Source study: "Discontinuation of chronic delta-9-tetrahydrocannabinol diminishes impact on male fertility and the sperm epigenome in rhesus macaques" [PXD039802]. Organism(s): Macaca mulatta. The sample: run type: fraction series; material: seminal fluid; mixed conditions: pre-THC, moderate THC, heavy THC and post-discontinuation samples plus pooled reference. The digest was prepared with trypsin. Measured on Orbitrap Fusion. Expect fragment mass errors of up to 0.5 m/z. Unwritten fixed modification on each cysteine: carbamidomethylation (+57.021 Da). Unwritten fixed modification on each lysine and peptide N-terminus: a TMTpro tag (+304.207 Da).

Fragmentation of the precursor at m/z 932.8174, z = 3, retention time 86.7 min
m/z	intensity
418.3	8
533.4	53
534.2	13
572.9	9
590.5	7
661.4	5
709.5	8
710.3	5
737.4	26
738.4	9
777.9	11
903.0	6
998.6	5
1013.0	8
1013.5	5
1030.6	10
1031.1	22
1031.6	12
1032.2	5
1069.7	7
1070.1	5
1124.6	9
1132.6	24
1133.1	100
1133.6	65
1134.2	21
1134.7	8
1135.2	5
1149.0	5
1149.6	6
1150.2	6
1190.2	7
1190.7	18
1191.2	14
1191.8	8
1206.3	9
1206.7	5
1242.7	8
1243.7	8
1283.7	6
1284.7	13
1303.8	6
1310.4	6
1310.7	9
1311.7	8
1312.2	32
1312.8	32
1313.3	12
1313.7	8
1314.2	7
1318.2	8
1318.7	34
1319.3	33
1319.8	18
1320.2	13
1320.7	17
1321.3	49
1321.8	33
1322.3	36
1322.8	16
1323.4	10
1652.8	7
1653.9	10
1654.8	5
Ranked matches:
- LDGFPPGRPSPENLNQICLPDR, 0.90
Modifications: only the fixed ones | Formula: C116[13C]7H195N33[15N]2O37S | Monoisotopic mass: 2795.4349 Da | Error: -1.6 ppm | Share of listed intensity explained: 23% | Bond coverage: 8 of 21 | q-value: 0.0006 | From protein: Extracellular matrix protein 1 (ECM1, A0A5K1UPK1) | Protein positions: 191-212 | Precursor neutral mass: 2795.430 Da | Order not shown by the fragments: P5-R8, P9-E12, N13-Q16, I17-C18, L19-R22
Peak labels: 418.3: b1, 533.4: b2, 534.2: b2 iso1, 572.9: b8²⁺, 590.5: b3, 709.5: a4, 737.4: b4, 738.4: b4 iso1, 777.9: b12²⁺, 998.6: y8-NH3, 1013.0: b16²⁺, 1030.6: y18²⁺, 1132.6: y20²⁺, 1149.6: b18²⁺, 1190.2: y21²⁺, 1242.7: y10, 1310.7: b10-H2O, 1652.8: y14